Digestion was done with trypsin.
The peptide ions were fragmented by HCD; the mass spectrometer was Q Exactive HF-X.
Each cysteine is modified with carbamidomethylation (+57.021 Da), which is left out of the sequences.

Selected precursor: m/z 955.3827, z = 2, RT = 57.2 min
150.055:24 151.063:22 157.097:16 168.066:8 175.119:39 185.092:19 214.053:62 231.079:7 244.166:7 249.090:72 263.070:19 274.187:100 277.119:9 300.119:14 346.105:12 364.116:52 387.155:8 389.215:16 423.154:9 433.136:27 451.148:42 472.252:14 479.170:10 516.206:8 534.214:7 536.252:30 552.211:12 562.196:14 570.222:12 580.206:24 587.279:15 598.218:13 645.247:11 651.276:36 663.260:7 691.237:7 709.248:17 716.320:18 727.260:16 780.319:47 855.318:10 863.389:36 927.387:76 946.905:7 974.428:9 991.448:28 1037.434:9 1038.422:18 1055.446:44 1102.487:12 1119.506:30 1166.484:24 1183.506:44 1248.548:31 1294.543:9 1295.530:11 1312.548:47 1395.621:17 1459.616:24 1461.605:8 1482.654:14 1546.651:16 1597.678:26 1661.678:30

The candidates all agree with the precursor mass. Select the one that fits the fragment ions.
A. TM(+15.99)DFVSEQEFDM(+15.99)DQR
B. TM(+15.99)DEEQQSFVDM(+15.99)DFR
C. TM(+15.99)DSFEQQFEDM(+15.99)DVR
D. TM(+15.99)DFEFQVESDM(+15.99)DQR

Answer: C, TM(+15.99)DSFEQQFEDM(+15.99)DVR.

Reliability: 99%
Ions assigned: y1 = 175.119 | b2-64 = 185.092 | b2-18 = 231.079 | b2 = 249.090 | internal-M(+15.99)D = 263.070 | y2 = 274.187 | internal-FE = 277.119 | b3-64 = 300.119 | b3-18 = 346.105 | b3 = 364.116 | y3 = 389.215 | a4 = 423.154 | b4-18 = 433.136 | b4 = 451.148 | y4-64 = 472.252 | y4 = 536.252 | a5 = 570.222 | b5-18 = 580.206 | y5-64 = 587.279 | b5 = 598.218 | y5 = 651.276 | b6-64 = 663.260 | b6-18 = 709.248 | y6-64 = 716.320 | b6 = 727.260 | y6 = 780.319 | b7 = 855.318 | y7-64 = 863.389 | y7 = 927.387 | y8-64 = 991.448 | y8-18 = 1037.434 | y8-17 = 1038.422 | y8 = 1055.446 | y9-64 = 1119.506 | y9-17 = 1166.484 | y9 = 1183.506 | y10-64 = 1248.548 | y10-18 = 1294.543 | y10-17 = 1295.530 | y10 = 1312.548 | y11-64 = 1395.621 | y11 = 1459.616 | y12-64 = 1482.654 | y12 = 1546.651 | y13-64 = 1597.678 | y13 = 1661.678